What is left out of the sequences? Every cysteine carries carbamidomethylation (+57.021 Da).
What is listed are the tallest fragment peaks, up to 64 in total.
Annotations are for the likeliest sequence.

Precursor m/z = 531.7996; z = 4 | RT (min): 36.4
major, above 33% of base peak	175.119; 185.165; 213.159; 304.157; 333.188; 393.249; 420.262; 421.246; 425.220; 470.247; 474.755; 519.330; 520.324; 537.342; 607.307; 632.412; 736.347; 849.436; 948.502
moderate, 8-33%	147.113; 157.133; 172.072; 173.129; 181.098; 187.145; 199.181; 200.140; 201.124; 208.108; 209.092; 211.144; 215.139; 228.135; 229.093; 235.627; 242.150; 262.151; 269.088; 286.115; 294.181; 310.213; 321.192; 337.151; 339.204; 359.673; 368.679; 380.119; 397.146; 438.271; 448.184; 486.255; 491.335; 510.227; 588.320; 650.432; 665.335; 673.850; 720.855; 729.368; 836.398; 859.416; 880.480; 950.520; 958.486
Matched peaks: 175.119: y1 | 262.151: y2 | 333.188: y3 | 470.247: y4 | 235.627: y4^2 | 607.307: y5 | 304.157: y5^2 | 736.347: y6 | 368.679: y6^2 | 849.436: y7 | 425.220: y7^2 | 948.502: y8 | 474.755: y8^2 | 588.320: y10^2 | 673.850: y12^2 | 339.204: b3 | 438.271: b4 | 537.342: b5 | 359.673: y6-H2O^2 | 665.335: y12-NH3^2 | 729.368: y13-NH3^2 | 208.108: b2-H2O | 209.092: b2-NH3 | 321.192: b3-H2O | 420.262: b4-H2O | 421.246: b4-NH3 | 519.330: b5-H2O | 632.412: b6-H2O | 172.072: GN internal | 185.165: LV-CO internal | 200.140: NI-CO internal | 211.144: PL internal | 213.159: LV internal | 228.135: NI internal | 229.093: NN internal | 242.150: LQ internal | 286.115: GNN internal | 310.213: PLV internal
Suggested sequence: QPLVVLQGNNIVLEHHASR
Est. probability: 0.99
Formula: C93H154N30O27; Calculated mass: 2123.1600 Da; Mass error: +4.4 ppm; Explained intensity: 76%; Backbone bonds with an ion: 13 of 18; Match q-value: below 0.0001; Taxon: Mus musculus; Measured neutral mass: 2123.169 Da; Order taken from the database: Q1-L3, L6-Q7, G8-N9, N10-I11

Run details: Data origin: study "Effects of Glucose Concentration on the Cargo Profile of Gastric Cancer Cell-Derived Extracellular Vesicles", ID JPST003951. Species of origin: Mus musculus. Sample details: strain: GAN-KP gastric cancer cells; material: extracellular vesicles from conditioned medium. Proteins were cut into peptides with trypsin. The spectra were recorded on Q Exactive.